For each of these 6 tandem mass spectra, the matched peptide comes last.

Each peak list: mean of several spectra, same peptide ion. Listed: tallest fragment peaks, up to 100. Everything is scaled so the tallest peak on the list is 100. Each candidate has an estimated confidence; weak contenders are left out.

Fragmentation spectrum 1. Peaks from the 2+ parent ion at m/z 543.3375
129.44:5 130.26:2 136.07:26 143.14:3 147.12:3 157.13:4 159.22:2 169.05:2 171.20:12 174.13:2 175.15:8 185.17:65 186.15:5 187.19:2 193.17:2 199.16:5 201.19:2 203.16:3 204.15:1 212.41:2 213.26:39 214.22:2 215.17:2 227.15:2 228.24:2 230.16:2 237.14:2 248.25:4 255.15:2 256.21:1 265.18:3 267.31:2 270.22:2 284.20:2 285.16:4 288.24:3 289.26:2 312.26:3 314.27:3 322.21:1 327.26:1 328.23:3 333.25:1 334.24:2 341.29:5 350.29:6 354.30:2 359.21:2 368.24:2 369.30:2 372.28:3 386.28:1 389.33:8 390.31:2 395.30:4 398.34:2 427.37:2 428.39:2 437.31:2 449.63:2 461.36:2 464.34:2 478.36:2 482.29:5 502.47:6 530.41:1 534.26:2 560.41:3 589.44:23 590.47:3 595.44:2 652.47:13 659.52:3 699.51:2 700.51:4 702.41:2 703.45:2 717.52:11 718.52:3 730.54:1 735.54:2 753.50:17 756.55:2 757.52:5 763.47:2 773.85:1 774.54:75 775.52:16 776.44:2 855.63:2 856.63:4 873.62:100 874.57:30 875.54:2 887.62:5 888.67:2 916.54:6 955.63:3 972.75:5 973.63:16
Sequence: LVVGQSITLR
Assignment confidence: 99%
Matched peaks: y1 (175.15), a2 (185.17), b2 (213.26), y2 (288.24), b3 (312.26), a4 (341.29), y3-NH3 (372.28), y3 (389.33), y3 iso1 (390.31), y8 2+ (437.31), y4 (502.47), y5 (589.44), y5 iso1 (590.47), y6-NH3 (700.51), y6 (717.52), y6 iso1 (718.52), y7-H2O (756.55), y7-NH3 (757.52), y7 (774.54), y7 iso1 (775.52), y8-H2O (855.63), y8-NH3 (856.63), y8 (873.62), y8 iso1 (874.57), y9-NH3 (955.63), y9 (972.75)

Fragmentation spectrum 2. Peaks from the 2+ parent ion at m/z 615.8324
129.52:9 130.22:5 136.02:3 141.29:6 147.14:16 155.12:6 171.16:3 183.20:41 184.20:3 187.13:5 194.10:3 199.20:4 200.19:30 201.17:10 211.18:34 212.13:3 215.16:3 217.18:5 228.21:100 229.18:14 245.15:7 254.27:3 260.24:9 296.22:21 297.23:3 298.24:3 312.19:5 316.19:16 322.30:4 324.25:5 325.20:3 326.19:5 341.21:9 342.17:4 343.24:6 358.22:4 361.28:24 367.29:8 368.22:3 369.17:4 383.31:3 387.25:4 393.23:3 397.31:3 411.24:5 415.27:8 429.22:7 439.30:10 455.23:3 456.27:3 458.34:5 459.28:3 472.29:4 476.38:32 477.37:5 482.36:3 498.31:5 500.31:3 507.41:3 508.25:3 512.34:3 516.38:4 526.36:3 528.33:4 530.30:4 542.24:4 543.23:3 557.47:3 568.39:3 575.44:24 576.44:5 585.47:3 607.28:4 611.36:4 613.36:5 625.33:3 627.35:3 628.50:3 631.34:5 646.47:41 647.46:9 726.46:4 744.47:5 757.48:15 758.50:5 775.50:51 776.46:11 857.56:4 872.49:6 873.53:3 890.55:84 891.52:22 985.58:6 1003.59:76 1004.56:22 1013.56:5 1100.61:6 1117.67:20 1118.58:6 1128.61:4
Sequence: LNLDEAVDTLK
Assignment confidence: 99%
Matched peaks: y1 (147.14), a2 (200.19), b2-NH3 (211.18), b2 (228.21), y2 (260.24), b3-NH3 (324.25), b3 (341.21), y3 (361.28), b4-NH3 (439.30), b4 (456.27), y4-H2O (458.34), y4 (476.38), y4 iso1 (477.37), b5-NH3 (568.39), y5 (575.44), y5 iso1 (576.44), b5 (585.47), y6 (646.47), y6 iso1 (647.46), y7-H2O (757.48), y7 (775.50), y7 iso1 (776.46), y8-H2O (872.49), y8 (890.55), y8 iso1 (891.52), y9-H2O (985.58), y9 (1003.59), y9 iso1 (1004.56), y10-NH3 (1100.61), y10 (1117.67), y10 iso1 (1118.58)

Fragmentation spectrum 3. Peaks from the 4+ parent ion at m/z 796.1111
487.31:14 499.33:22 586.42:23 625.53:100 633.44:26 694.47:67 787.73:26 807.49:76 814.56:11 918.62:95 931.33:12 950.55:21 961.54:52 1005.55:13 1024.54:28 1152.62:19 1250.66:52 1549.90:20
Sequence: REIVTC(+57.02)SDASEVSDHFVPEDTSSDQSGVK
Assignment confidence: 90%
Matched peaks: y12 2+ (625.53), y6 (633.44), y8 (807.49), b8 (961.54), y10-H2O (1005.55), y11 (1152.62), b14 (1549.90)

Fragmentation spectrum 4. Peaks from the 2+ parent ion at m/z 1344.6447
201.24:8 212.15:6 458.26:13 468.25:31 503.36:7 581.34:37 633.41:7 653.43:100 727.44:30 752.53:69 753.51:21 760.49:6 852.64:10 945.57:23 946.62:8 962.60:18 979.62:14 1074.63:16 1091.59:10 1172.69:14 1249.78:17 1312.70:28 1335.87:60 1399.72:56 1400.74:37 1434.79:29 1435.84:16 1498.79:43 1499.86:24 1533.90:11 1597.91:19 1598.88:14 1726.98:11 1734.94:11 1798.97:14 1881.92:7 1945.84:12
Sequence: QTGESLQFAEVVSGM(+15.99)EQVVAGTNYK
Assignment confidence: 90%
Matched peaks: b2-H2O (212.15), b5 (503.36), y6 (653.43), b7-NH3 (727.44), y7 (752.53), y7 iso1 (753.51), b9-NH3 (945.57), b9-NH3 iso1 (946.62), b9 (962.60), y9 (979.62), b10-NH3 (1074.63), b10 (1091.59), b11-H2O (1172.69), y12 (1312.70), precursor-H2O 2+ (1335.87), y13 (1399.72), y13 iso1 (1400.74), y14 (1498.79), y14 iso1 (1499.86), y15 (1597.91), y15 iso1 (1598.88), y16 (1726.98)

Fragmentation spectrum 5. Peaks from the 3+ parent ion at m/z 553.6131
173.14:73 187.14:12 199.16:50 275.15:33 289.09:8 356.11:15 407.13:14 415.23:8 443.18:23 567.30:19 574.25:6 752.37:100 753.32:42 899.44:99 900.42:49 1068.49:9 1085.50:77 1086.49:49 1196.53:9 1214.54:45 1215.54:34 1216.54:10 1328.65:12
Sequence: MSLLEWFANEYKK
Assignment confidence: 99%
Matched peaks: y2 (275.15), y10 3+ (443.18), y4 (567.30), b5 (574.25), y6 (752.37), y6 iso1 (753.32), y7 (899.44), y7 iso1 (900.42), y8-NH3 (1068.49), y8 (1085.50), y8 iso1 (1086.49), y9-H2O (1196.53), y9 (1214.54), y9 iso1 (1215.54)

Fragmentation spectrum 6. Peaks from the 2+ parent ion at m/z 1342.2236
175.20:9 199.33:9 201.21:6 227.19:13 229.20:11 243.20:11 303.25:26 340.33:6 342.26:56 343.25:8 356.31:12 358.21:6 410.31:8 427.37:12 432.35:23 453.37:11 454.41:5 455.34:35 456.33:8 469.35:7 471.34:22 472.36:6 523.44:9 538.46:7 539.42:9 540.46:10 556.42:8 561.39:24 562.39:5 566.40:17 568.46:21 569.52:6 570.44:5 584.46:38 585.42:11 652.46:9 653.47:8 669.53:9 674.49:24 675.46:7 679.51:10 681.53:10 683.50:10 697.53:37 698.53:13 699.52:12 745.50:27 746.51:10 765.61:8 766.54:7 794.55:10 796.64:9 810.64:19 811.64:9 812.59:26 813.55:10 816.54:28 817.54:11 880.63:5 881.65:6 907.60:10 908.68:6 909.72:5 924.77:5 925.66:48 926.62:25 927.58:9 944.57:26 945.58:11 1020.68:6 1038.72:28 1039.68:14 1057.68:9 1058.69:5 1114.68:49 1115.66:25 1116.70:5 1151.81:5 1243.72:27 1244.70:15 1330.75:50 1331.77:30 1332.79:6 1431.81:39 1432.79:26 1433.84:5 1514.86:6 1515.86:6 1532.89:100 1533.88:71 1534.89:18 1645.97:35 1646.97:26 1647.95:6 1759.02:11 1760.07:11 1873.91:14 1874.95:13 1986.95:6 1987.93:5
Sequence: LLDLLELDLITTSEGLQAALEEQR
Assignment confidence: 99%
Matched peaks: y1 (175.20), a2 (199.33), b2 (227.19), y2 (303.25), b3 (342.26), a4 (427.37), y3 (432.35), b4 (455.34), b4 iso1 (456.33), a5 (540.46), y4 (561.39), y4 iso1 (562.39), b5 (568.46), b5 iso1 (569.52), a6 (669.53), y5 (674.49), y5 iso1 (675.46), b6-H2O (679.51), b6 (697.53), b6 iso1 (698.53), y6 (745.50), y6 iso1 (746.51), b7 (810.64), b7 iso1 (811.64), y7 (816.54), y7 iso1 (817.54), b8-H2O (907.60), b8-H2O iso1 (908.68), b8 (925.66), b8 iso1 (926.62), y8 (944.57), y8 iso1 (945.58), b9-H2O (1020.68), b9 (1038.72), y9 (1057.68), y10 (1114.68), y10 iso1 (1115.66), b10 (1151.81), y11 (1243.72), y11 iso1 (1244.70), y12 (1330.75), y12 iso1 (1331.77), y13 (1431.81), y13 iso1 (1432.79), y14-H2O (1514.86), y14 (1532.89), y14 iso1 (1533.88), y15 (1645.97), y15 iso1 (1646.97), y16 (1759.02), y16 iso1 (1760.07), y17 (1873.91), y17 iso1 (1874.95)

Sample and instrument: The sample analysed here came from Zea mays. Peptide fragmentation: HCD. Fragment tolerance: 0.5 m/z.